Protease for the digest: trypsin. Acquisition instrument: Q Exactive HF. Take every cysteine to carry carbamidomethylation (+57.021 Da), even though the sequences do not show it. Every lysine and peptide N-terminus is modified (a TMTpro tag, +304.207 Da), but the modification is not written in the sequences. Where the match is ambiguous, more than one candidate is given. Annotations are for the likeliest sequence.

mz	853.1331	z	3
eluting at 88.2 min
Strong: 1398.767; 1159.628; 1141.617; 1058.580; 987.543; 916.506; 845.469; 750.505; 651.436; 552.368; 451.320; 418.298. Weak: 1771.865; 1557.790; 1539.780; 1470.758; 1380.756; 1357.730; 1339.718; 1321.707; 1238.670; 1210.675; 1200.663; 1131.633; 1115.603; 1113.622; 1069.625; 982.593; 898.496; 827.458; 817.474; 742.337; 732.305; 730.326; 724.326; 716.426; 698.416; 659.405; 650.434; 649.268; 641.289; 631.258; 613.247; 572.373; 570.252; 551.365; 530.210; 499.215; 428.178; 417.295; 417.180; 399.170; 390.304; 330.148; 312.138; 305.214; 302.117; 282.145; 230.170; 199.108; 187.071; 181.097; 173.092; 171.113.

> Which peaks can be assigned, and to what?
171.113: internal TP-CO; 173.092: internal AT; 181.097: internal TP-H2O; 187.071: internal GE; 199.108: internal TP; 305.214: tag ion; 312.138: internal PTM-H2O; 330.148: internal PTM; 390.304: a1+; 417.180: internal PTMS; 418.298: b1+; 428.178: internal PGSGE; 451.320: y1+; 499.215: internal PGSGEA; 552.368: y2+; 572.373: b3+; 649.268: internal PTMSMT; 651.436: y3+; 659.405: b4+; 698.416: b5-H2O+; 716.426: b5+; 750.505: y4+; 817.474: a6+; 827.458: b6-H2O+; 845.469: b6+; 898.496: b7-H2O+; 916.506: b7+; 982.593: y6+; 987.543: b8+; 1058.580: b9+; 1069.625: y7+; 1131.633: a10+; 1141.617: b10-H2O+; 1159.628: b10+; 1200.663: y8+; 1238.670: b11-H2O+; 1339.718: b12-H2O+; 1357.730: b12+; 1380.756: y10-H2O+; 1398.767: y10+; 1470.758: b13-H2O+; 1557.790: b14-H2O+

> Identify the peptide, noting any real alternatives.
LPGSGEAAATPTMSMTVVTK
Est. probability: 0.99